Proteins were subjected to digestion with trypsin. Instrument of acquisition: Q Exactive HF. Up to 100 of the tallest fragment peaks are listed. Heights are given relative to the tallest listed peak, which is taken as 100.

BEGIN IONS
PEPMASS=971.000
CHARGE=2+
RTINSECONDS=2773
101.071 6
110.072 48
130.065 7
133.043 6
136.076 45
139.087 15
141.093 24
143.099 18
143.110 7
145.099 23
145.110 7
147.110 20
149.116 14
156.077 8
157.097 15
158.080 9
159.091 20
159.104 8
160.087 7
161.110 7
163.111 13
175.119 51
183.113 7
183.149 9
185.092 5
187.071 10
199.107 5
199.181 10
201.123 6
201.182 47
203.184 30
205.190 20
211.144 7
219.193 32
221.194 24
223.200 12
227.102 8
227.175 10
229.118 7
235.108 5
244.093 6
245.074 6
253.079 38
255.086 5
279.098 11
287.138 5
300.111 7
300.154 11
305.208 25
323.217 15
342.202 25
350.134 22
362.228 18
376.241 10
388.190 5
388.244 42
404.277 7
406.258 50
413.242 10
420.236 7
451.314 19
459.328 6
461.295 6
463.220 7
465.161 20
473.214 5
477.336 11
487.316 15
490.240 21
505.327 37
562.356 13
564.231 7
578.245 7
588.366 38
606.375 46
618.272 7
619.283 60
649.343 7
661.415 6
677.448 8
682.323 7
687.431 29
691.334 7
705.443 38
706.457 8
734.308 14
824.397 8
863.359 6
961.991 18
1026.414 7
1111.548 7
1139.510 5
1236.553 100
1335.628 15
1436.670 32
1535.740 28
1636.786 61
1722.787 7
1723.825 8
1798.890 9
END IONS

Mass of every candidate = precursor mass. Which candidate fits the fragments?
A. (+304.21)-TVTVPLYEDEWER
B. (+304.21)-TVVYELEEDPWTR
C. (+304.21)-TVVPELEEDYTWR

Answer: A, (+304.21)-TVTVPLYEDEWER. Matched b and y fragment ions: 15 for A, 5 for B and 5 for C.

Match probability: 99%
Peaks accounted for: [(136.076, "immonium Y"), (159.091, "immonium W"), (175.119, "y1"), (183.113, "int VT-H2O"), (183.149, "int PL-CO"), (201.123, "int VT"), (211.144, "int PL"), (245.074, "int ED"), (287.138, "y2-NH3"), (406.258, "b1"), (473.214, "y3-NH3"), (477.336, "a2"), (487.316, "b2-H2O"), (490.240, "y3"), (505.327, "b2"), (588.366, "b3-H2O"), (606.375, "b3"), (618.272, "int PLYED"), (619.283, "y4"), (677.448, "a4"), (687.431, "b4-H2O"), (705.443, "b4"), (734.308, "y5"), (863.359, "y6"), (961.991, "precursor-H2O++"), (1026.414, "y7"), (1139.510, "y8"), (1236.553, "y9"), (1335.628, "y10"), (1436.670, "y11"), (1535.740, "y12")]